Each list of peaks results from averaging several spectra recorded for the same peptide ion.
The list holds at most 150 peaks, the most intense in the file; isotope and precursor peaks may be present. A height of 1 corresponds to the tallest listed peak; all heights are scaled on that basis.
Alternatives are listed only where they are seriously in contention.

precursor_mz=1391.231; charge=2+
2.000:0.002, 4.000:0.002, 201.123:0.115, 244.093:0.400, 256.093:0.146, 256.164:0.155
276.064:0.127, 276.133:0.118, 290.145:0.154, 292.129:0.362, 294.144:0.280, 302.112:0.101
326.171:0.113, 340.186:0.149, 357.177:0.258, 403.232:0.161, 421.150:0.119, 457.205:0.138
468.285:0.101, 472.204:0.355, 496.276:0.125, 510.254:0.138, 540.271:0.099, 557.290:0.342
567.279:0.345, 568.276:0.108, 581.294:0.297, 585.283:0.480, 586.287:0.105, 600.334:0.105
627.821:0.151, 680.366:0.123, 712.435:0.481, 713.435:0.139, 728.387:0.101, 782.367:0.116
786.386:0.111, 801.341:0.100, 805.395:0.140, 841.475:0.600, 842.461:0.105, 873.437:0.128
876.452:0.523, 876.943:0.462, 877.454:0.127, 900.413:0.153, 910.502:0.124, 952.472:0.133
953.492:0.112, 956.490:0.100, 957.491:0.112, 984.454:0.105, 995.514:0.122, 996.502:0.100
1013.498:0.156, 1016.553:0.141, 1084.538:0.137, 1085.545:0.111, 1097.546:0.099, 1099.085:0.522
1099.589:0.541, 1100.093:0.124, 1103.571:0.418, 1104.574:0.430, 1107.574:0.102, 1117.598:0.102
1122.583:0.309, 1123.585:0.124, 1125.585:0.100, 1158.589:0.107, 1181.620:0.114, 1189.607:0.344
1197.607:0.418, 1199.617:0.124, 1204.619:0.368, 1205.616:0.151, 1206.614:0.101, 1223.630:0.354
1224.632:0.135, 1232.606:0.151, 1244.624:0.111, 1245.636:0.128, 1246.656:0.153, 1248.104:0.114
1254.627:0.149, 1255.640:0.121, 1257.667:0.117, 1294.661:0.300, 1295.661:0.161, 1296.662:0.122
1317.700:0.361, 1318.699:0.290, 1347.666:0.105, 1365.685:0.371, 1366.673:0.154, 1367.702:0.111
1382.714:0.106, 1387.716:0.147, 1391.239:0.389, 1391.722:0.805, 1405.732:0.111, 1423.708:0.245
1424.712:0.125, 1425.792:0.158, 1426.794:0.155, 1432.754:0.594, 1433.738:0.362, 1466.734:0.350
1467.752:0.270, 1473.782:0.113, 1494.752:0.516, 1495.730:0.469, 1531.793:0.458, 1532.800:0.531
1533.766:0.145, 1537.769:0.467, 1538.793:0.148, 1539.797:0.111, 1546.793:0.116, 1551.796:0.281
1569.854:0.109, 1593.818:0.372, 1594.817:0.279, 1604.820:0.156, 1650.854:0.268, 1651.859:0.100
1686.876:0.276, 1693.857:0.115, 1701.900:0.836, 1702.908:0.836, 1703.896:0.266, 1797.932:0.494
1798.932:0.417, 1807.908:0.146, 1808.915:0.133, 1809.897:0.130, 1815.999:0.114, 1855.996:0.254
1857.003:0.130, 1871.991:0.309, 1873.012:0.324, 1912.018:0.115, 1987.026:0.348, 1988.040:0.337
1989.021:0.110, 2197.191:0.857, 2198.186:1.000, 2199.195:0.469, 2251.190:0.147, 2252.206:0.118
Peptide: EVENLPLNGIGLVDLTF[+0.9840]DEPLVLDR (probable)
Modified residues: deamidation on F17
Chemical formula: C125H201N29O42
Monoisotopic mass: 2780.4484 Da
Share of listed intensity explained: 38%
Bonds covered: 12 of 24
Species: Escherichia coli
Ions assigned: 290.15 is y2; 403.23 is y3; 712.44 is y6; 841.48 is y7; 956.49 is y8; 1104.57 is y9; 1433.74 is y12; 1532.80 is y13; 1816.00 is y16; 1987.03 is y18; 2197.19 is y20; 1099.09 is y20^2; 472.20 is b4; 585.28 is b5; 1797.93 is y16-18; 1856.00 is y17-17; 1317.70 is y24-18^2; 567.28 is b5-18; 1232.61 is b12-17; 1807.91 is b17-18; 201.12 is a2; 557.29 is a5; 1382.71 is precursor-17^2; 1391.24 is precursor^2; 340.19 is int. EPL; 357.18 is int. ENL; 568.28 is b5-18 M+1; 586.29 is b5 M+1; 713.44 is y6 M+1; 957.49 is y8 M+1; 1099.59 is y20^2 M+1; 1100.09 is y20^2 M+2; 1391.72 is precursor^2 M+1; 1798.93 is y16-18 M+1; 1808.92 is b17-18 M+1; 1809.90 is b17-18 M+2; 1857.00 is y17-17 M+1; 1988.04 is y18 M+1; 1989.02 is y18 M+2; 2198.19 is y20 M+1; 2199.20 is y20 M+2

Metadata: Sample origin: Escherichia coli. Peptide fragmentation: HCD.